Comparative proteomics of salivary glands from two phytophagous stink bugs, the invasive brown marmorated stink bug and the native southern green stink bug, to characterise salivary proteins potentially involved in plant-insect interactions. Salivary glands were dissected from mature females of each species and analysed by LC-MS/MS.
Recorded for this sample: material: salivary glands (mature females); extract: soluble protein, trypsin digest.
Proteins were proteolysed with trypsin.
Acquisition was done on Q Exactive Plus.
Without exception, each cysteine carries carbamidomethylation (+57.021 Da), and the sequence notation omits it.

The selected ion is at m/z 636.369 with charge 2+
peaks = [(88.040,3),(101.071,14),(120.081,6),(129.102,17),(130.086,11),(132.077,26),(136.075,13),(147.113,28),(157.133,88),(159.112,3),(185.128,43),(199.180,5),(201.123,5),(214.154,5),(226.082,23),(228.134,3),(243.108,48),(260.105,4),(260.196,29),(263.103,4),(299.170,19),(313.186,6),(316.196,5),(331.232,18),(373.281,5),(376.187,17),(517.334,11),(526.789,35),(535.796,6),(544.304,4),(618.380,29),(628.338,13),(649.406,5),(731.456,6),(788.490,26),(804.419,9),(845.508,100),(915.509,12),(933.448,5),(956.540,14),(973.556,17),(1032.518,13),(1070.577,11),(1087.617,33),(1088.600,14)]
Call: AINQGGLTSVALK
Reliability: near certain, 99%
Other possibilities: none found
PTMs: none
Monoisotopic mass: 1270.7245 Da
Explained intensity: 71%
Backbone bonds with an ion: 10 of 12
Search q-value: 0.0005
Order not shown by the fragments: A1-I2, S9-V10
Peak labels:
845.508 y_9
157.133 a_2
243.108 NQ internal
185.128 b_2
1087.617 y_11
618.380 y_6
260.196 y_2
147.113 y_1
788.490 y_8
299.170 b_3
331.232 y_3
973.556 y_10
129.102 y_1-H2O
956.540 y_10-NH3
101.071 immonium Q
1070.577 y_11-NH3
517.334 y_5
130.086 y_1-NH3
731.456 y_7
535.796 y_11-NH3^2
544.304 y_11^2
228.134 IN internal